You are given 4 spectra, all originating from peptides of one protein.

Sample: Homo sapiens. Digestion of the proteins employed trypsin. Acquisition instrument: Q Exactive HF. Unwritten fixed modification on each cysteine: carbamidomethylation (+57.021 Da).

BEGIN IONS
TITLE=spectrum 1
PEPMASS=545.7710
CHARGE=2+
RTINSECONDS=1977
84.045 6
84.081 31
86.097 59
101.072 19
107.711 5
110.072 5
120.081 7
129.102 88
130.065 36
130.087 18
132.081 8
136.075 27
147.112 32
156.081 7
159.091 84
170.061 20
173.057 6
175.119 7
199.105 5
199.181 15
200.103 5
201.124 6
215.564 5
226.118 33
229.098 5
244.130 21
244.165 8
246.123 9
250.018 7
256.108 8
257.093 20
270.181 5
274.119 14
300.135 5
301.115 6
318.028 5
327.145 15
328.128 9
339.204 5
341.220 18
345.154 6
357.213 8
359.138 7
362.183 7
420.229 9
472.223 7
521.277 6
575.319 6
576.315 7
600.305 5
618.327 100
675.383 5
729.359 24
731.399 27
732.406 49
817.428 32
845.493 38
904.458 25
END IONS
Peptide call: WSAQPTCIK - confident
Peak labels:
  147.112 y1+
  420.229 y3+
  521.277 y4+
  618.327 y5+
  817.428 y7+
  904.458 y8+
  274.119 b2+
  345.154 b3+
  129.102 y1-H2O+
  130.087 y1-NH3+
  729.359 y6-NH3+
  256.108 b2-H2O+
  327.145 b3-H2O+
  246.123 a2+
  200.103 internal AQ
  226.118 internal QP
  359.138 internal PTC
  472.223 internal PTCI
  84.045 Q-NH3 immonium
  84.081 K-NH3 immonium
  86.097 L/I immonium
  101.072 Q immonium
  159.091 W immonium

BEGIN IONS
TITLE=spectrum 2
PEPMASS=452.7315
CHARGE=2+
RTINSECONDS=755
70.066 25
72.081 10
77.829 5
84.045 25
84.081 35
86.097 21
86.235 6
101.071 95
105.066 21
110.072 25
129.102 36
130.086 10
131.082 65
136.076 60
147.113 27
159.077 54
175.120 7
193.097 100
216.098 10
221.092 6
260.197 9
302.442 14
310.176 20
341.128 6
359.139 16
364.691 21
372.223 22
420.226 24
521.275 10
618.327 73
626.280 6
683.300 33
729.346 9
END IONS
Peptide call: SAQPTCIK - confident
Peak labels:
  147.113 y1+
  260.197 y2+
  420.226 y3+
  521.275 y4+
  618.327 y5+
  159.077 b2+
  129.102 y1-H2O+
  130.086 y1-NH3+
  364.691 y6-H2O++
  131.082 a2+
  341.128 internal PTC-H2O
  359.139 internal PTC
  70.066 P immonium
  84.045 Q-NH3 immonium
  84.081 K-NH3 immonium
  86.097 L/I immonium
  101.071 Q immonium

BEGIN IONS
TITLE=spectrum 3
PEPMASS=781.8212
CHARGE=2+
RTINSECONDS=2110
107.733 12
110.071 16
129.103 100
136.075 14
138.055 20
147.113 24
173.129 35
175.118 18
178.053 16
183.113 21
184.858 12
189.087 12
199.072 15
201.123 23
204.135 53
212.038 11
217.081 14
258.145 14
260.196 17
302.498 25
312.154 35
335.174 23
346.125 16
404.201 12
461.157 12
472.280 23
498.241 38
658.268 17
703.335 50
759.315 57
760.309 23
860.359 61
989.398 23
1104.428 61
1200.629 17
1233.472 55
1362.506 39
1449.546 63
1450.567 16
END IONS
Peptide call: ISEEN(+0.98)ETTCYMGK - confident
Peak labels:
  147.113 y1+
  204.135 y2+
  335.174 y3+
  498.241 y4+
  658.268 y5+
  759.315 y6+
  860.359 y7+
  989.398 y8+
  1104.428 y9+
  1233.472 y10+
  1362.506 y11+
  1449.546 y12+
  201.123 b2+
  129.103 y1-H2O+
  183.113 b2-H2O+
  312.154 b3-H2O+
  173.129 a2+
  189.087 internal SE-CO
  199.072 internal SE-H2O
  217.081 internal SE
  346.125 internal SEE
  136.075 Y immonium

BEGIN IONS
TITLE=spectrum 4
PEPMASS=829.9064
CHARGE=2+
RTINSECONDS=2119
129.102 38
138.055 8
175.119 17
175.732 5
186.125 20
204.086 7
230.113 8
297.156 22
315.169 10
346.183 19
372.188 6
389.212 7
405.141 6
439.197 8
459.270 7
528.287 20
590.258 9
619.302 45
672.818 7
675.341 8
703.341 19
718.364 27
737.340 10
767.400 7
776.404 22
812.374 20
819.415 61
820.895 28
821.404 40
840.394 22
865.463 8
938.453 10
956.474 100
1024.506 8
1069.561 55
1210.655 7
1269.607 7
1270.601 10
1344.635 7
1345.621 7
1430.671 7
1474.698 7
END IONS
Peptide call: GKEGW(+31.99)IHTVCINGR - probable
Peak labels:
  175.119 y1+
  346.183 y3+
  459.270 y4+
  619.302 y5+
  718.364 y6+
  819.415 y7+
  956.474 y8+
  1069.561 y9+
  1344.635 y11+
  672.818 y11++
  737.340 y12++
  186.125 b2+
  315.169 b3+
  372.188 b4+
  590.258 b5+
  703.341 b6+
  840.394 b7+
  938.453 y8-H2O+
  1269.607 y10-H2O+
  1270.601 y10-NH3+
  297.156 b3-H2O+
  820.895 p-H2O++
  821.404 p-NH3++
  405.141 internal EGW(+31.99)

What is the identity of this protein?
Complement factor H (CFH, P08603).

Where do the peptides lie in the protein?
WSAQPTCIK (499-507), SAQPTCIK (500-507), GKEGWIHTVCINGR (783-796), ISEENETTCYMGK (907-919).

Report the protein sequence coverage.
In residues: 36 of 1231, or 3%.